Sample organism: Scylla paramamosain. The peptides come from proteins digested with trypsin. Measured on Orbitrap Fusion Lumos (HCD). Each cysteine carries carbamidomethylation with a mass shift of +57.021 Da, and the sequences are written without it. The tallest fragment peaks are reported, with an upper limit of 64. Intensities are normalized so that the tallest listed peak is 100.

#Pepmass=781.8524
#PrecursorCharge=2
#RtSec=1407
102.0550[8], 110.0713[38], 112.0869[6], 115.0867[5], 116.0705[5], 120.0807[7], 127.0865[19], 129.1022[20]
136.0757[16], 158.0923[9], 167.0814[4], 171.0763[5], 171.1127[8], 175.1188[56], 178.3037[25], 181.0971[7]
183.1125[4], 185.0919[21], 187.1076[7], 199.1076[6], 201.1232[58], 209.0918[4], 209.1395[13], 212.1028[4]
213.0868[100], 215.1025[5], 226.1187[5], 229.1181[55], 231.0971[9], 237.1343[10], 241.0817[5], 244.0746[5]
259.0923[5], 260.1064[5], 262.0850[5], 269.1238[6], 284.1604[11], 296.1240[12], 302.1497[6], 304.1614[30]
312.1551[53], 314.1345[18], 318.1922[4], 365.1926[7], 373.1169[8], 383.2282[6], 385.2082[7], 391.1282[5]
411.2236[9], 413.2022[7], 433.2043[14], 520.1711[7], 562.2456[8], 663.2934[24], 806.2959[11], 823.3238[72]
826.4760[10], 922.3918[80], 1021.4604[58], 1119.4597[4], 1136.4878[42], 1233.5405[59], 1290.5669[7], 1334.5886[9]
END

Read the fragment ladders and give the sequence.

The neutral mass calculated from the precursor m/z 781.8524 and charge 2+ is 1561.690 Da.

The y-ion series, read from the C-terminus, with a start of 19.018 (water plus a proton):
y1 175.1188: +156.1010 = R
y2 304.1614: +129.0426 = E
y3 433.2043: +129.0429 = E
y4 562.2456: +129.0413 = E
y5 663.2934: +101.0478 = T
y6 823.3238: +160.0304 = C(+57.02)
y7 922.3918: +99.0680 = V
y8 1021.4604: +99.0686 = V
y9 1136.4878: +115.0274 = D
y10 1233.5405: +97.0527 = P
y11 1334.5886: +101.0481 = T
Final y -> MH+: 228.11 = maybe D + L/I, or E + V, or M + P; order not shown

From these steps alone: {228.11}TPDVVCTEEER.

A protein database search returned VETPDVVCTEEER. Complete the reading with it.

The gap of 228.11 is VE, calculated 228.111.
Calculated mass 1561.693 Da; observed 1561.690 Da.

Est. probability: 99%
Ion assignments: 213.09: PD internal | 922.39: y7 | 823.32: y6 | 1233.54: y10 | 201.12: a2 | 1021.46: y8 | 175.12: y1 | 229.12: b2 | 312.16: b3-H2O | 1136.49: y9 | 304.16: y2 | 663.29: y5 | 185.09: PD-CO internal | 314.13: TPD internal | 433.20: y3 | 296.12: TPD-H2O internal | 806.30: y6-NH3 | 231.10: ET internal | 411.22: PDVV internal | 158.09: y1-NH3 | 1334.59: y11 | 373.12: CTE-H2O internal | 102.06: immonium E | 171.11: TP-CO internal | 562.25: y4 | 413.20: TPDV internal | 181.10: TP-H2O internal | 187.11: DV-CO internal | 520.17: CTEE internal | 199.11: TP internal | 112.09: immonium R-NH3 | 259.09: EE internal | 244.07: CT-H2O internal | 215.10: DV internal | 262.09: CT internal | 260.11: VC internal | 241.08: EE-H2O internal | 391.13: CTE internal | 1119.46: y9-NH3